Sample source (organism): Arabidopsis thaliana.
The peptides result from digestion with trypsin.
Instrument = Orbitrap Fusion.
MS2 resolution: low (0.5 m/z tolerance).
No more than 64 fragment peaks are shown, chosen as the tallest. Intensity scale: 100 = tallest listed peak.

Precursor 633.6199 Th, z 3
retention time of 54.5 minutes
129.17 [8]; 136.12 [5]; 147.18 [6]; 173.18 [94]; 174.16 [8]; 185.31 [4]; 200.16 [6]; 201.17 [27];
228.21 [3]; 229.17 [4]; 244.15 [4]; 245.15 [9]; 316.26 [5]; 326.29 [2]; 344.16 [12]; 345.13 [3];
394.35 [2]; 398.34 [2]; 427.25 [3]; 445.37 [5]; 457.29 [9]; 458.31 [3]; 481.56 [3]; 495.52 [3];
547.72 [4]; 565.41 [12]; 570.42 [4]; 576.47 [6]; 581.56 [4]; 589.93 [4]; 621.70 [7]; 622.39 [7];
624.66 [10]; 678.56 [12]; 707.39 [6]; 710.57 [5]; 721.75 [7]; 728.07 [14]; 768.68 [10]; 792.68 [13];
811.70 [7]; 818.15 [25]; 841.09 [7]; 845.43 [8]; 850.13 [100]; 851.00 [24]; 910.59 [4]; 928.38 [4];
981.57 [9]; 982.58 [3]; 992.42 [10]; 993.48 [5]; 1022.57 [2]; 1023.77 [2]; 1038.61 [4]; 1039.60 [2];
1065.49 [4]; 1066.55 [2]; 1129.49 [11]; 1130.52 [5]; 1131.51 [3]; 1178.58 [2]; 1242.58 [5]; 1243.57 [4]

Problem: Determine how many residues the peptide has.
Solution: Its length is 16 residues.

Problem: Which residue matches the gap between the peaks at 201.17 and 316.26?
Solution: The step is 115.09; aspartate (D) has residue mass 115.03 and matches it.

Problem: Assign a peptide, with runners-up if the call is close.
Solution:
#1 TVDEVILHFGSM[Oxidation]C[Carbamidomethyl]C[Carbamidomethyl]SK: secure, 99%

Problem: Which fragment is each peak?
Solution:
* 850.13 = y14(2+)
* 173.18 = a2
* 201.17 = b2
* 728.07 = y12(2+)
* 792.68 = y13(2+)
* 678.56 = y11(2+)
* 565.41 = y9(2+)
* 1129.49 = y9
* 992.42 = y8
* 129.17 = y1-H2O
* 845.43 = y7
* 147.18 = y1
* 1242.58 = y10
* 993.48 = y8 iso1
* 316.26 = b3
* 1130.52 = y9 iso1
* 1243.57 = y10 iso1
* 427.25 = b4-H2O
* 394.35 = y3

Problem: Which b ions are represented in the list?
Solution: b2 and b3.

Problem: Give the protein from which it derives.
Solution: (thale cress) hypothetical protein (AXX17_At1g03340, A0A178WEF3), residues 97 to 112.